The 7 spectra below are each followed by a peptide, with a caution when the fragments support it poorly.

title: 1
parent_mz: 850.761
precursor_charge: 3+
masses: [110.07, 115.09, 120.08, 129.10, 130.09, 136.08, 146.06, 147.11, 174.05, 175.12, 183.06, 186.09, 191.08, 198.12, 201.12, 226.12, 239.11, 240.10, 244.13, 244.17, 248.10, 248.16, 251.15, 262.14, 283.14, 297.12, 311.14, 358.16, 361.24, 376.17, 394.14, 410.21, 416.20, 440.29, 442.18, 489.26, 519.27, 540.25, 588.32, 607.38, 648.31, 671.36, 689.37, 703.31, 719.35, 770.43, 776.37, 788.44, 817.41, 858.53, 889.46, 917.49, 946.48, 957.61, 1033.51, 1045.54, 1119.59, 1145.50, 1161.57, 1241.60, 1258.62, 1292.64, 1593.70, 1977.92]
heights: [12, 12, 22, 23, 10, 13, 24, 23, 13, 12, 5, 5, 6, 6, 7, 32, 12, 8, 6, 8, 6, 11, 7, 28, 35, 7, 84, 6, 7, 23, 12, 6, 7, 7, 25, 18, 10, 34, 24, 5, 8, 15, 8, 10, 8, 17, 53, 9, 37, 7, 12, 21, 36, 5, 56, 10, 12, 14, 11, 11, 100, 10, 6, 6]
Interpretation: FNQALADHSSSSNPHVIDGIVLTK - 0.75; alternatively something unlisted - 0.25
Ion assignments: 147.11 y1+; 248.16 y2+; 361.24 y3+; 858.53 y8+; 1045.54 y20++; 1593.70 b15+; 1977.92 b19+; 129.10 y1-H2O+; 130.09 y1-NH3+; 110.07 Imm-H; 120.08 Imm-F

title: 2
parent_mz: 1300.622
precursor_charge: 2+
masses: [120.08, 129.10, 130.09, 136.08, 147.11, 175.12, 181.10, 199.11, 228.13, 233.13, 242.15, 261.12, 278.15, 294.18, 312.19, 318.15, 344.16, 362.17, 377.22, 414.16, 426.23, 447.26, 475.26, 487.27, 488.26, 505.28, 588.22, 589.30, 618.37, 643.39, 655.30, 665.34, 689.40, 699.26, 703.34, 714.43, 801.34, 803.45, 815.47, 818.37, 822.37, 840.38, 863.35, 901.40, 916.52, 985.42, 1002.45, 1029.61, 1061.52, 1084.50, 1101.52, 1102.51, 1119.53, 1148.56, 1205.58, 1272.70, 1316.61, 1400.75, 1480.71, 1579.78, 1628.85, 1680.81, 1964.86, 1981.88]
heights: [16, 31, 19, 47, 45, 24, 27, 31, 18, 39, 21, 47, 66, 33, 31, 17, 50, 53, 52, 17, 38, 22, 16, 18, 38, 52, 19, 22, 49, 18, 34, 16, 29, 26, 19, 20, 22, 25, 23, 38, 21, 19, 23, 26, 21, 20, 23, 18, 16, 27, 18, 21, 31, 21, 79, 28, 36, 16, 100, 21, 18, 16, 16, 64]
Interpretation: YPTLNNDTTVFQGSEENALQVMK picked at isotope +1 - 0.99
Monoisotopic mass: 2598.2272 Da; Protein: ATP-dependent RNA helicase (LOC118277479, A0A9R0DG59); Protein's organism: Spodoptera frugiperda
Ion assignments: 147.11 y1+; 278.15 y2+; 377.22 y3+; 505.28 y4+; 618.37 y5+; 689.40 y6+; 803.45 y7+; 1061.52 y9+; 1148.56 y10+; 1205.58 y11+; 1480.71 y13+; 1579.78 y14+; 261.12 b2+; 362.17 b3+; 475.26 b4+; 589.30 b5+; 703.34 b6+; 818.37 b7+; 1119.53 b10+; 1981.88 b18+; 129.10 y1-H2O+; 130.09 y1-NH3+; 487.27 y4-H2O+; 488.26 y4-NH3+; 1316.61 y12-NH3+; 344.16 b3-H2O+; 801.34 b7-NH3+; 901.40 b8-H2O+; 1002.45 b9-H2O+; 1101.52 b10-H2O+; 1102.51 b10-NH3+; 1964.86 b18-NH3+; 233.13 a2+; 447.26 a4+; 181.10 int(PT-H2O); 199.11 int(PT); 228.13 int(LN); 242.15 int(LQ); 426.23 int(PTLN); 655.30 int(PTLNND); 120.08 Imm-F; 136.08 Imm-Y

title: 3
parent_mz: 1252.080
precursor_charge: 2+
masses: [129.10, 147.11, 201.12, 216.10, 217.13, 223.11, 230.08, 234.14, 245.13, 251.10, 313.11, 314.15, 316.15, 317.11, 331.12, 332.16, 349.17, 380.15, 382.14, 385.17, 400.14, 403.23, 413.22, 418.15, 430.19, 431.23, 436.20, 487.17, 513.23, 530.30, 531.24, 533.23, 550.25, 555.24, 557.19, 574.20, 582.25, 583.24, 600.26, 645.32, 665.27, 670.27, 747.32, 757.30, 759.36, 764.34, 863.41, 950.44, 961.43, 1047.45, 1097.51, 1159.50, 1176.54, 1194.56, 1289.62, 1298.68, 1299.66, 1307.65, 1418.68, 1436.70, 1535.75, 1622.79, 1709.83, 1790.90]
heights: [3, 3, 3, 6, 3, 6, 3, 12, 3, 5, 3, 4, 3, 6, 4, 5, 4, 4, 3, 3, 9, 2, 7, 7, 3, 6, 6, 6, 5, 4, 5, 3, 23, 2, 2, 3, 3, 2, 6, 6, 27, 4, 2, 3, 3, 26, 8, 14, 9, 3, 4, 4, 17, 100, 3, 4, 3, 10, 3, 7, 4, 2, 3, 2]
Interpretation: ISDNTSSSSSVEIPFSVVDNSDSK picked at isotope +2 - 0.99
Monoisotopic mass: 2500.1453 Da
Ion assignments: 147.11 y1+; 234.14 y2+; 349.17 y3+; 436.20 y4+; 550.25 y5+; 665.27 y6+; 764.34 y7+; 863.41 y8+; 950.44 y9+; 1097.51 y10+; 1194.56 y11+; 1307.65 y12+; 1436.70 y13+; 1535.75 y14+; 1622.79 y15+; 1709.83 y16+; 201.12 b2+; 316.15 b3+; 430.19 b4+; 531.24 b5+; 129.10 y1-H2O+; 533.23 y5-NH3+; 747.32 y7-NH3+; 645.32 y12-H2O++; 1418.68 y13-H2O+; 513.23 b5-H2O+; 600.26 b6-H2O+; 1047.45 b11-H2O+; 216.10 int(NT); 217.13 int(PF-CO); 230.08 int(DN); 245.13 int(PF); 313.11 int(DNT-H2O); 314.15 int(PFS-H2O); 317.11 int(SDN); 331.12 int(DNT); 332.16 int(PFS); 418.15 int(SDNT); 431.23 int(PFSV); 530.30 int(PFSVV)

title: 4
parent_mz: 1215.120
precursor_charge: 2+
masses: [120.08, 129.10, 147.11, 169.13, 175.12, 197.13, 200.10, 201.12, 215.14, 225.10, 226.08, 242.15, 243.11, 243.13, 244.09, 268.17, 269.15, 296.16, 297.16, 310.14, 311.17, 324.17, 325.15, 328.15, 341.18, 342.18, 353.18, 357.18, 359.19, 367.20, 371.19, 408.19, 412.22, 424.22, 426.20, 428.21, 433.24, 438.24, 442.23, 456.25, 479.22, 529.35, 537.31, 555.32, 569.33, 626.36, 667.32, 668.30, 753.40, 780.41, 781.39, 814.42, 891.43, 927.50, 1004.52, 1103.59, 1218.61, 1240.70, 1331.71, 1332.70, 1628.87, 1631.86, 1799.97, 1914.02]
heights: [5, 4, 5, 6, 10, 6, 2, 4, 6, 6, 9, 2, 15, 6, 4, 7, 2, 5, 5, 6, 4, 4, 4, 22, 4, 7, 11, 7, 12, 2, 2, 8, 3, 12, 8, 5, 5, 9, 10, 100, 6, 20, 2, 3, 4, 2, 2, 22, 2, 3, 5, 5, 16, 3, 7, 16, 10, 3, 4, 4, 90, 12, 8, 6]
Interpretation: ELAGALDC[Carbamidomethyl]GTSLAELLSSALPPDK picked at isotope +1 - 0.90
Monoisotopic mass: 2427.2203 Da
Ion assignments: 147.11 y1+; 359.19 y3+; 456.25 y4+; 569.33 y5+; 814.42 y8+; 927.50 y9+; 1240.70 y12+; 243.13 b2+; 371.19 b4+; 442.23 b5+; 555.32 b6+; 129.10 y1-H2O+; 341.18 y3-H2O+; 438.24 y4-H2O+; 296.16 b3-H2O+; 353.18 b4-H2O+; 424.22 b5-H2O+; 537.31 b6-H2O+; 215.14 a2+; 200.10 int(AGA); 242.15 int(LAG); 310.14 int(PPD); 357.18 int(GALD)

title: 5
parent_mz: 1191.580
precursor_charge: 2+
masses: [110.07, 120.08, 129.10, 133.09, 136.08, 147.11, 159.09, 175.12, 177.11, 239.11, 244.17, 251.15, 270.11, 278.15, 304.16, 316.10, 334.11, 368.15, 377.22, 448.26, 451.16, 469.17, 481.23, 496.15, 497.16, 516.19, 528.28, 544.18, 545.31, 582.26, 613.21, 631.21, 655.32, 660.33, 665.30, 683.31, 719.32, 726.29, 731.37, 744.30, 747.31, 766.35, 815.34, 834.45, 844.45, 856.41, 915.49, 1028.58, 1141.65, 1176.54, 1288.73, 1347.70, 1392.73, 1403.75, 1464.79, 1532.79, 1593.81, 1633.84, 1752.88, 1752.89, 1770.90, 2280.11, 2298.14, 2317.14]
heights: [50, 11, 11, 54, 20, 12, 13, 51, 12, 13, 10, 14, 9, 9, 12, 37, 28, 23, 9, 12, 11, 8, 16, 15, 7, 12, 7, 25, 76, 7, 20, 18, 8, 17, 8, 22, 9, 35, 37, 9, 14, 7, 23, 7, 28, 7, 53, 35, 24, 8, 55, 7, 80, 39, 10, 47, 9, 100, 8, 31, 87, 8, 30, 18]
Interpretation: EGM[Oxidation]YLHTEDFLLAIADQLER picked at isotope +2 - 0.99
Monoisotopic mass: 2379.1417 Da
Ion assignments: 175.12 y1+; 304.16 y2+; 545.31 y4+; 660.33 y5+; 731.37 y6+; 844.45 y7+; 915.49 y8+; 1141.65 y10+; 1288.73 y11+; 1403.75 y12+; 1532.79 y13+; 1633.84 y14+; 1770.90 y15+; 334.11 b3+; 497.16 b4+; 747.31 b6+; 528.28 y4-NH3+; 1752.89 y15-H2O+; 270.11 b3-CH4SO+; 316.10 b3-H2O+; 683.31 b6-CH4SO+; 469.17 a4+; 719.32 a6+; 239.11 int(HT); 251.15 int(LH); 110.07 Imm-H; 120.08 Imm-F; 136.08 Imm-Y

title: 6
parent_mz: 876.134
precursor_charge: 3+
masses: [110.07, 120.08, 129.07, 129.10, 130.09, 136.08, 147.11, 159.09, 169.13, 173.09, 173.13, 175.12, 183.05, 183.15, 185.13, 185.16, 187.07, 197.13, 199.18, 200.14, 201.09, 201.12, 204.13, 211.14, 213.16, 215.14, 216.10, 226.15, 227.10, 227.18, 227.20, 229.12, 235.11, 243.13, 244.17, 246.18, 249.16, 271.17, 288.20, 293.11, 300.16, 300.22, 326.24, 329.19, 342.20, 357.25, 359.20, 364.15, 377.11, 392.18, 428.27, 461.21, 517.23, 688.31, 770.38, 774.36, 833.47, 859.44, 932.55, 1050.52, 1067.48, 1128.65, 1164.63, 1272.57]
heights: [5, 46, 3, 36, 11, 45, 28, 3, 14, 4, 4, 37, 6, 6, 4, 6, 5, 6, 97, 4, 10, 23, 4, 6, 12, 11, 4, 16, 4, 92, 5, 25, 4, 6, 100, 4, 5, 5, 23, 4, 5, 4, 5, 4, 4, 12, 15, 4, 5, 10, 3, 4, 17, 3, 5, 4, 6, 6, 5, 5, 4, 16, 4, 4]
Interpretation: LLVEYIDNM[Oxidation]FKDPVVAEYLLPK picked at isotope +1 - 0.85; alternatively something unlisted - 0.15
Monoisotopic mass: 2624.3812 Da
Ion assignments: 147.11 y1+; 244.17 y2+; 357.25 y3+; 833.47 y7+; 932.55 y8+; 227.18 b2+; 326.24 b3+; 129.10 y1-H2O+; 130.09 y1-NH3+; 226.15 y2-H2O+; 199.18 a2+; 169.13 int(PV-CO); 173.09 int(AE-CO); 183.15 int(LP-CO); 185.16 int(LV-CO); 197.13 int(PV); 201.09 int(AE); 201.12 int(VE-CO); 211.14 int(LP); 213.16 int(LV); 229.12 int(VE); 293.11 int(EY); 300.16 int(VAE); 342.20 int(LVE); 364.15 int(AEY); 377.11 int(DNM[Oxidation]); 392.18 int(VEY); 120.08 Imm-F; 136.08 Imm-Y

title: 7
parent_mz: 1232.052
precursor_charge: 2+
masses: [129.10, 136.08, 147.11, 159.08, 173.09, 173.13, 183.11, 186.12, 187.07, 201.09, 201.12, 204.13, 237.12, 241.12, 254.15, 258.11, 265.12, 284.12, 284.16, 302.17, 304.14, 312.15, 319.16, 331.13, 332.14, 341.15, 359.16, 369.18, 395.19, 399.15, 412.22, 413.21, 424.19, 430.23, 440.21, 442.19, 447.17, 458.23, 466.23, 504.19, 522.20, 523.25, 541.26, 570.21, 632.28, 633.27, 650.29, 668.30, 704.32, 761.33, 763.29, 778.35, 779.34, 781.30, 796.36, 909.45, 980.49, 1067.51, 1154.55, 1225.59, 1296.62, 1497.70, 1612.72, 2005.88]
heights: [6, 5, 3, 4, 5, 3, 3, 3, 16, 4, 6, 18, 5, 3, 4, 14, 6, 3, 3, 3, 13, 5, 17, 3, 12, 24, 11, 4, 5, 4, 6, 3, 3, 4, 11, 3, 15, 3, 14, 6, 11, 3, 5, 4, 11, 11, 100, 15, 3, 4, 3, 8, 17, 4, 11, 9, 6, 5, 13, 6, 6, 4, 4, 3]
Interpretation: GEATVTYEDSNAASSAIQW[Oxidation]FDGK - 0.90
Monoisotopic mass: 2462.0874 Da
Ion assignments: 147.11 y1+; 204.13 y2+; 319.16 y3+; 466.23 y4+; 668.30 y5+; 796.36 y6+; 909.45 y7+; 980.49 y8+; 1067.51 y9+; 1154.55 y10+; 1225.59 y11+; 1296.62 y12+; 1497.70 y14+; 1612.72 y15+; 2005.88 y18+; 187.07 b2+; 258.11 b3+; 359.16 b4+; 458.23 b5+; 129.10 y1-H2O+; 186.12 y2-H2O+; 650.29 y5-H2O+; 778.35 y6-H2O+; 779.34 y6-NH3+; 341.15 b4-H2O+; 440.21 b5-H2O+; 541.26 b6-H2O+; 704.32 b7-H2O+; 159.08 a2+; 430.23 a5+; 173.09 int(AT); 173.13 int(TV-CO); 183.11 int(TV-H2O); 201.09 int(EA); 201.12 int(TV); 237.12 int(TY-CO); 265.12 int(TY); 302.17 int(TVT); 522.20 int(W[Oxidation]FDG); 136.08 Imm-Y

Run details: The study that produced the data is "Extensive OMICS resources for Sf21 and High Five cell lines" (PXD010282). Species listed for the study: Spodoptera frugiperda and Trichoplusia ni. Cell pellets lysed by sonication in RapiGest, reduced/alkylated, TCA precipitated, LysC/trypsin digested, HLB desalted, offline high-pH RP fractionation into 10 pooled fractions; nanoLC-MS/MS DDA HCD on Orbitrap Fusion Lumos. Proteins were cut into peptides with trypsin. Fragments with a clear isotope pattern were recalculated as singly charged ions.